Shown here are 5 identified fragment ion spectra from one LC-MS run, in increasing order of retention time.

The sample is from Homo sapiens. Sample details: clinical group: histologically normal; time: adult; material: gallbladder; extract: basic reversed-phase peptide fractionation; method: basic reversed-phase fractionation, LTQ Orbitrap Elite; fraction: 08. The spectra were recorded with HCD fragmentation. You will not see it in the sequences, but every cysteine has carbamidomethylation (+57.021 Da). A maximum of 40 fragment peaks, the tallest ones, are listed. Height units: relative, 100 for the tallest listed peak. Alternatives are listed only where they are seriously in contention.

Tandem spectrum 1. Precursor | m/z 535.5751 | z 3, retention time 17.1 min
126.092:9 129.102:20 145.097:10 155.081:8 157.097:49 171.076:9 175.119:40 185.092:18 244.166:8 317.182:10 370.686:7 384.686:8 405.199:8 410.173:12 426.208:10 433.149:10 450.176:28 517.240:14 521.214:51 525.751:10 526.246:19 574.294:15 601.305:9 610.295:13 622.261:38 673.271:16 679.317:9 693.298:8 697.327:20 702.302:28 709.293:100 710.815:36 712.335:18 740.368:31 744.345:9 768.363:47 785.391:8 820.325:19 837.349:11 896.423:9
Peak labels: a2 at 157.10 | y1 at 175.12 | b2 at 185.09 | b8++ at 384.69 | y7-H2O++ at 410.17 | PRGD internal at 426.21 | y3-NH3 at 433.15 | y3 at 450.18 | y4 at 521.21 | b6 at 610.30 | y5 at 622.26 | b7-H2O at 679.32 | b7 at 697.33 | y13-NH3++ at 702.30 | y6 at 709.29 | y13++ at 710.82 | a8 at 740.37 | b8 at 768.36 | y7-NH3 at 820.33 | y7 at 837.35 | b9 at 896.42
Candidate: SPPRGDSAQSTACDR 99%

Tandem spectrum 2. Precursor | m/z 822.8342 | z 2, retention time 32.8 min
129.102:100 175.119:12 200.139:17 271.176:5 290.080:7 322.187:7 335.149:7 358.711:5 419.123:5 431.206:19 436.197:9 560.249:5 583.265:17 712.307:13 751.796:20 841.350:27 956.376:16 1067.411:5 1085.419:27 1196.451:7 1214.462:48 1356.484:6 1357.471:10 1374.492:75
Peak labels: y1 at 175.12 | AK internal at 200.14 | b3 at 271.18 | CE internal at 290.08 | y2 at 335.15 | CEE internal at 419.12 | b4 at 431.21 | y3 at 436.20 | b5 at 560.25 | y4 at 583.27 | y5 at 712.31 | y11++ at 751.80 | y6 at 841.35 | y7 at 956.38 | y8-H2O at 1067.41 | y8 at 1085.42 | y9-H2O at 1196.45 | y9 at 1214.46 | y10-H2O at 1356.48 | y10-NH3 at 1357.47 | y10 at 1374.49
Candidate: AAKCEEDEEFTCR 99%

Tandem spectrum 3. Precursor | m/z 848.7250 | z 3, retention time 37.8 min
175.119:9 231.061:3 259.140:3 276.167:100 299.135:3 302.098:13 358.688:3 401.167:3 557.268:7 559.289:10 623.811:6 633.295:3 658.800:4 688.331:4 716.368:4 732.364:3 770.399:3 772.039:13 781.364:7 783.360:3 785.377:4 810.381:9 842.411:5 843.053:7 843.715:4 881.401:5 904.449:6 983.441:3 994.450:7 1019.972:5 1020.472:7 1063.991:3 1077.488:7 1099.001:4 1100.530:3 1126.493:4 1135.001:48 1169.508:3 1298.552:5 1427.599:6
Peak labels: y1 at 175.12 | b2 at 231.06 | y2-NH3 at 259.14 | y2 at 276.17 | b3 at 302.10 | b4 at 401.17 | b5 at 557.27 | y10++ at 559.29 | y11++ at 623.81 | y5 at 633.30 | y12++ at 688.33 | y6 at 732.36 | y21+++ at 772.04 | y14++ at 781.36 | b7 at 783.36 | y22+++ at 810.38 | prec-NH3+++ at 843.05 | y16++ at 881.40 | y8 at 904.45 | b9 at 983.44 | y18++ at 994.45 | y19-NH3++ at 1063.99 | b20++ at 1077.49 | b21-NH3++ at 1126.49 | b21++ at 1135.00 | b11 at 1169.51 | b12 at 1298.55 | b13 at 1427.60
Candidate: DDAVRPEAEGEEEGRATVNQDTR 99%

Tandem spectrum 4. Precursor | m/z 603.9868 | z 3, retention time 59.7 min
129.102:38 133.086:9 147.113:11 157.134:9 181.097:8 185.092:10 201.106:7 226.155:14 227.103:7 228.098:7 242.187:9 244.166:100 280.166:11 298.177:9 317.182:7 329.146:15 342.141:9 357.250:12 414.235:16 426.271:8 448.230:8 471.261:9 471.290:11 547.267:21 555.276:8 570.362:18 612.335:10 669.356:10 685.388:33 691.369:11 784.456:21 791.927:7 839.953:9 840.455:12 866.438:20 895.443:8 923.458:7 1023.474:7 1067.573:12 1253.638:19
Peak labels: y1-H2O at 129.10 | y1 at 147.11 | PS internal at 185.09 | a2 at 201.11 | y2-H2O at 226.16 | PE internal at 227.10 | LK internal at 242.19 | y2 at 244.17 | PSL-H2O internal at 280.17 | PSL internal at 298.18 | DVN internal at 329.15 | y3 at 357.25 | PSLK internal at 426.27 | y4 at 471.29 | y5 at 570.36 | PSLKGE internal at 612.34 | y6 at 685.39 | y13++ at 691.37 | y7 at 784.46 | y16++ at 839.95 | y16++ iso1 at 840.46 | y10 at 1067.57 | y12 at 1253.64
Candidate: MPSLKGEGPEVDVNLPK 99%

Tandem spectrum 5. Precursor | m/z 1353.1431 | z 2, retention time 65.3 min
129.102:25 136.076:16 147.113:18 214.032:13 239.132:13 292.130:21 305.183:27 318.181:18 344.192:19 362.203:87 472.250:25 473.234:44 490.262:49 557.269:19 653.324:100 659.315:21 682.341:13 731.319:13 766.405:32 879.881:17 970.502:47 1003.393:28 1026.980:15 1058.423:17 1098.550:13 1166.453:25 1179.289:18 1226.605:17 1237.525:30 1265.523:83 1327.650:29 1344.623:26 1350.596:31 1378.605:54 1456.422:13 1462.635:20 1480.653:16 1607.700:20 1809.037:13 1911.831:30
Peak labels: y1-H2O at 129.10 | immonium Y at 136.08 | y1 at 147.11 | YQ internal at 292.13 | y3 at 305.18 | GFI internal at 318.18 | y4-H2O at 344.19 | y4 at 362.20 | y5-H2O at 472.25 | y5-NH3 at 473.23 | y5 at 490.26 | y6 at 653.32 | b12-H2O++ at 731.32 | y7 at 766.41 | y9 at 970.50 | b8 at 1003.39 | b17++ at 1026.98 | y10 at 1098.55 | b9 at 1166.45 | y11 at 1226.61 | a10 at 1237.53 | b10 at 1265.52 | y12 at 1327.65 | prec-NH3++ at 1344.62 | b11 at 1378.61 | b12-NH3 at 1462.64 | b13 at 1607.70
Candidate: DSEEERQEYVLTQQGFIYQGSAK 99%